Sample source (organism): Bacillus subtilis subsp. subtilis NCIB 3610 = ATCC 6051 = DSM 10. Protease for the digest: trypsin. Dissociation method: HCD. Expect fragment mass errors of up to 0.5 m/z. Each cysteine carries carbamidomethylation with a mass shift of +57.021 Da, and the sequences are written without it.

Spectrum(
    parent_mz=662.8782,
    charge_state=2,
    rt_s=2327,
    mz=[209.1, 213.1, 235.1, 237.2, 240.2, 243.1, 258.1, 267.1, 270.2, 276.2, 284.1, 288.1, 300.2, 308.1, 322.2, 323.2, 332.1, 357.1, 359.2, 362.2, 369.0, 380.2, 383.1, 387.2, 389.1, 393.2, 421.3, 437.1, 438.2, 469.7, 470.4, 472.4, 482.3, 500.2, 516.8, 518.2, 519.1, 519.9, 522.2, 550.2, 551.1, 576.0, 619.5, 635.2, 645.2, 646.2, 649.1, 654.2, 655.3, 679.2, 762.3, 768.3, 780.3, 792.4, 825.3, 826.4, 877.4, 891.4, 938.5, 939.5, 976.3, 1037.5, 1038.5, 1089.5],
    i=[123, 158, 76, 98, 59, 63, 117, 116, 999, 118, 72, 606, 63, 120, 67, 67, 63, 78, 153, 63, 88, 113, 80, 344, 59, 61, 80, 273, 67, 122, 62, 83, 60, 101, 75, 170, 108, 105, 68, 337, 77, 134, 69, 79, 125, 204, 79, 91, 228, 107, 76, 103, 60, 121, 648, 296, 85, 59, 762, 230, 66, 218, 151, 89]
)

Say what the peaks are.
258.1 = y2-H2O, 270.2 = b3-H2O, 276.2 = y2, 288.1 = b3, 359.2 = a4, 387.2 = b4, 389.1 = y3, 469.7 = y8(2+), 472.4 = a5, 482.3 = b5-H2O, 500.2 = b5, 518.2 = y4, 576.0 = y10(2+), 619.5 = y11(2+), 655.3 = y5, 768.3 = y6, 825.3 = y7, 826.4 = y7 iso1, 938.5 = y8, 939.5 = y8 iso1, 1037.5 = y9, 1038.5 = y9 iso1

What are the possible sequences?
SSLVLGLHEIEK - near certain

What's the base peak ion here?
m/z 270.2: b3-H2O, the first 3 residues (SSL), charge 1+ after loss of water.

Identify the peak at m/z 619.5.
m/z 619.5 corresponds to y11(2+), i.e. the last 11 residues (SLVLGLHEIEK), charge 2+.

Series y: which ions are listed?
y2, y3, y4, y5, y6, y7, y8, y9, y10 and y11.

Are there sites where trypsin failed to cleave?
No, none.